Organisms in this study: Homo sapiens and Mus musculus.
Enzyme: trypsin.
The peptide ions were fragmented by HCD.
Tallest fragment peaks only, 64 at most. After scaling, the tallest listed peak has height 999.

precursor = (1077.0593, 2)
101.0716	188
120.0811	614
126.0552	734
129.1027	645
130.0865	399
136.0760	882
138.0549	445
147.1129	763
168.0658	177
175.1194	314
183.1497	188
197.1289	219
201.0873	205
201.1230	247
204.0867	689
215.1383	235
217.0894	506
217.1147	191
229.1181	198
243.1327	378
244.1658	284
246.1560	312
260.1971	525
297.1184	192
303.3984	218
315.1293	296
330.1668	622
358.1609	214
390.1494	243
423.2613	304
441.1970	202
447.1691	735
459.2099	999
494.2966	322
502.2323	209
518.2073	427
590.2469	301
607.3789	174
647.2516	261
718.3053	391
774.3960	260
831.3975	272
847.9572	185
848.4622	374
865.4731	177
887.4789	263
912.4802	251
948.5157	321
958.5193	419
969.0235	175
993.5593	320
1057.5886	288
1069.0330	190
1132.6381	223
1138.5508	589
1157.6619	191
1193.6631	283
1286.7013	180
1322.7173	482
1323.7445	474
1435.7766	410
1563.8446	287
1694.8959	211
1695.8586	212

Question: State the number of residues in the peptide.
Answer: Residues: 18.

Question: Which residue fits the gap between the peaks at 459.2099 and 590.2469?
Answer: The observed gap, 131.0370, agrees with the residue mass of methionine (M), 131.0405.

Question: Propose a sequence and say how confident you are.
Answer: TDLEMQIESLKEELAYLK (prob. 0.99)

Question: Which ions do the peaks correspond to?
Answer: 101.07 = imm(Q), 129.10 = y1-H2O, 130.09 = y1-NH3, 136.08 = imm(Y), 147.11 = y1, 260.20 = y2, 330.17 = b3, 358.16 = internal DLE, 423.26 = y3, 441.20 = b4-H2O, 459.21 = b4, 494.30 = y4, 502.23 = internal LEMQ, 590.25 = b5, 607.38 = y5, 718.31 = b6, 831.40 = b7, 847.96 = y14²⁺, 848.46 = y14²⁺ M+1, 865.47 = y7, 912.48 = y15²⁺, 969.02 = y16²⁺, 993.56 = y8, 1193.66 = y10, 1322.72 = y11, 1435.78 = y12, 1563.84 = y13, 1694.90 = y14